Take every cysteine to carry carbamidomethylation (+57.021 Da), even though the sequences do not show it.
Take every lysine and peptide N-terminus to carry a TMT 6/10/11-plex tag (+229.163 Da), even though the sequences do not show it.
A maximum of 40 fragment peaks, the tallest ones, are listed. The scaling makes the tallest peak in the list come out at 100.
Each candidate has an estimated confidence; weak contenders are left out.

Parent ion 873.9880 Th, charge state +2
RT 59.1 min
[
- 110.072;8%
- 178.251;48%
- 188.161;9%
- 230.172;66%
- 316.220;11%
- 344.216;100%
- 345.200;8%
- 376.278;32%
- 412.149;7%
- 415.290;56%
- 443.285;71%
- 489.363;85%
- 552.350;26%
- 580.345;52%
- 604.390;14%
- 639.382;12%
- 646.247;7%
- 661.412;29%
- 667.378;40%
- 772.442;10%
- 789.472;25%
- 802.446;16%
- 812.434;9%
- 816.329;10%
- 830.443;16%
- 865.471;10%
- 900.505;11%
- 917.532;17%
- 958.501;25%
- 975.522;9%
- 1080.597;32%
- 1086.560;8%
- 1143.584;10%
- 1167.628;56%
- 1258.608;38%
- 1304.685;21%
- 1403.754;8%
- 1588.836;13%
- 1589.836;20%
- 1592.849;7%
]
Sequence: NVHSYQQGDLK
Estimated confidence: confident, 99%
Competing matches: n/a
Mods: only the fixed ones; Calculated mass: 1745.9466 Da; Precursor error: +8.5 ppm; Explained intensity: 87%; Bond coverage: 10 of 10; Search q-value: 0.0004; Neutral mass: 1745.961 Da
Identified fragments: 110.072 imm(H), 230.172 whole tag, 316.220 a1, 344.216 b1, 376.278 y1, 415.290 a2, 443.285 b2, 489.363 y2, 552.350 a3, 580.345 b3, 604.390 y3, 639.382 a4, 661.412 y4, 667.378 b4, 772.442 y5-NH3, 789.472 y5, 802.446 a5, 812.434 b5-H2O, 830.443 b5, 865.471 precursor-NH3++, 900.505 y6-NH3, 917.532 y6, 958.501 b6, 1080.597 y7, 1086.560 b7, 1143.584 b8, 1167.628 y8, 1258.608 b9, 1304.685 y9, 1403.754 y10

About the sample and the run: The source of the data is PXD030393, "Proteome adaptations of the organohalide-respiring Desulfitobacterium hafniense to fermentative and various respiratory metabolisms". This one is from Desulfitobacterium hafniense DCB-2. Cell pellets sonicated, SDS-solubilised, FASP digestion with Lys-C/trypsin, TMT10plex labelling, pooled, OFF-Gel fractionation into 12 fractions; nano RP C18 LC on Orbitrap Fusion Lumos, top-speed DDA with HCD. The sample: strain: DCB-2; material: cells; extract: OFF-Gel peptide fraction; fraction: 09. The protein sample was treated with trypsin for digestion. Fragmentation was carried out by HCD, with Orbitrap Fusion Lumos as the instrument.